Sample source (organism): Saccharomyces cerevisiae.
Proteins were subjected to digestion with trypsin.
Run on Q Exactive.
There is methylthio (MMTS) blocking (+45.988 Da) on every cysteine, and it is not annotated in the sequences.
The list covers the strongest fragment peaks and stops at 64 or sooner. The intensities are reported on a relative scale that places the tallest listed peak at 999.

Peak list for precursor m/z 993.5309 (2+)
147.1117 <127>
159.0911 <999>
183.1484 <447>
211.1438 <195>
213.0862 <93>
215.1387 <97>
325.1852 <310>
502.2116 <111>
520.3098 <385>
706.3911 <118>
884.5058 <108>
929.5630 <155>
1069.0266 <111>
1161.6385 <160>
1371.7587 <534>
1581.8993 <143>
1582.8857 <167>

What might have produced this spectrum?
SMWPLPLNVELWPYIK (99%)

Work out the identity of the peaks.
[(147.1117, "y1"), (159.0911, "immonium W"), (183.1484, "internal PL-CO"), (211.1438, "internal PL"), (325.1852, "internal PLN"), (502.2116, "b4"), (520.3098, "y4"), (706.3911, "y5"), (884.5058, "y14²⁺"), (1161.6385, "y9"), (1371.7587, "y11"), (1581.8993, "y13")]

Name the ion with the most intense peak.
The ion immonium W accounts for m/z 159.0911: the immonium ion of tryptophan.

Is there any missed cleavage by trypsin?
Zero.

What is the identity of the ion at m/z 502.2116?
At m/z 502.2116: b4, corresponding to the first 4 residues (SMWP), charge 1+.

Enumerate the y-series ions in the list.
y1, y4, y5, y9, y11, y13 and y14.